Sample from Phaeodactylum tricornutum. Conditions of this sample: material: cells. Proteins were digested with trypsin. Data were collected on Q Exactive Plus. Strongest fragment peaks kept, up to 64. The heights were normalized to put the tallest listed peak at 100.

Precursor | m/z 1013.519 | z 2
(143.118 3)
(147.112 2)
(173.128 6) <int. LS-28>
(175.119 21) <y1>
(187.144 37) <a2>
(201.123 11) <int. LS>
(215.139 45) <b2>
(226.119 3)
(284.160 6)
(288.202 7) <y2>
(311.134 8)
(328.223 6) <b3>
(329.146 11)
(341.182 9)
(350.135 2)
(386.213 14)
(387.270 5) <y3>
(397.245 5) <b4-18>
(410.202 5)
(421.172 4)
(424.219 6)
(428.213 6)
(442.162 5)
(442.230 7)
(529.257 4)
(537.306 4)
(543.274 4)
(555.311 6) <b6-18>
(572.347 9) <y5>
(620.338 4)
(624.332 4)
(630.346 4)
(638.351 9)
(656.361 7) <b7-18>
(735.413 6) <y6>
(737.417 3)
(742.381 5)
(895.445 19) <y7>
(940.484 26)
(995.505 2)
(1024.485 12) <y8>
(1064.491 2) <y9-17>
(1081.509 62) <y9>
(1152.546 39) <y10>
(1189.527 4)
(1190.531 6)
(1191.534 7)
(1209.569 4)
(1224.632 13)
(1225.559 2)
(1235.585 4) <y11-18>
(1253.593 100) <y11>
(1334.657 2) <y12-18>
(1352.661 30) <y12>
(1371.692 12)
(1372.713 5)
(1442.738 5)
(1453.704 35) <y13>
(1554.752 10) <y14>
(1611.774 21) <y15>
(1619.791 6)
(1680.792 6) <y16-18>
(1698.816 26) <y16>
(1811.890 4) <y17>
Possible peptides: {"TLLSGTTVTAGEC(cam)YGQVLR": "confident"}
Modified residues: carbamidomethylation on C13
Calculated mass: 2025.0201 Da
Matched intensity: 71%
Bond coverage: 16 of 18
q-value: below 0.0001
Protein match: Cation-transporting P-type ATPase N-terminal domain-containing protein (PTTT1_LOCUS33034, A0A8J9SA26)
Measured neutral mass: 2025.023 Da
Order taken from the database: T1-L2, G15-Q16